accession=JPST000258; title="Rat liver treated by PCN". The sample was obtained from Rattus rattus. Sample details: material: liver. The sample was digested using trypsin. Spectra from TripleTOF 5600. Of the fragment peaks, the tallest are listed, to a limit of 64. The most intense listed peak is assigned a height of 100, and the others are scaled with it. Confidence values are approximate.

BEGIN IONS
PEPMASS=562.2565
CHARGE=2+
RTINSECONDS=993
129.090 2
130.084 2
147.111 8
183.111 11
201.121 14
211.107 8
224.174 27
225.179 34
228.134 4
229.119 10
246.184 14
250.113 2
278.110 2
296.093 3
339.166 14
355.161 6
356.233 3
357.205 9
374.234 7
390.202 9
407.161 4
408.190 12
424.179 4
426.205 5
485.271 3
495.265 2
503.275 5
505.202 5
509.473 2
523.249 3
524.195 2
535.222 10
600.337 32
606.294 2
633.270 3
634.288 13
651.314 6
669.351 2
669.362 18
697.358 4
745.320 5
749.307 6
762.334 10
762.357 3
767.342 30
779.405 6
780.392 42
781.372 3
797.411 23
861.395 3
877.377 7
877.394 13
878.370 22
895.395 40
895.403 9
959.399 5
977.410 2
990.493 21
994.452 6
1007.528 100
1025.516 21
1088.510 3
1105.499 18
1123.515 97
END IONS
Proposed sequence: EVQS[Phospho]PEQVK, secure
Formula: C44H75N12O20P
Calculated monoisotopic mass: 1122.4958 Da
Precursor error: +2.3 ppm
Matched intensity: 35%
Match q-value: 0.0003
Measured neutral mass: 1122.498 Da
Order not fixed by the main ion series: none
What each peak is:
ion	m/z
y1-17	130.084
y1	147.111
a2	201.121
b2-18	211.107
b2	229.119
y2	246.184
b3-18	339.166
internal PEQ	355.161
y3-18	356.233
y3	374.234
b4-98	426.205
y4-18	485.271
y4	503.275
b5-98	523.249
y5	600.337
y6-98	669.362
y6	767.342
y7-98	797.411
y7-18	877.377
y7-17	878.370
y7	895.395
b8-18	959.399
b8	977.410
y8	994.452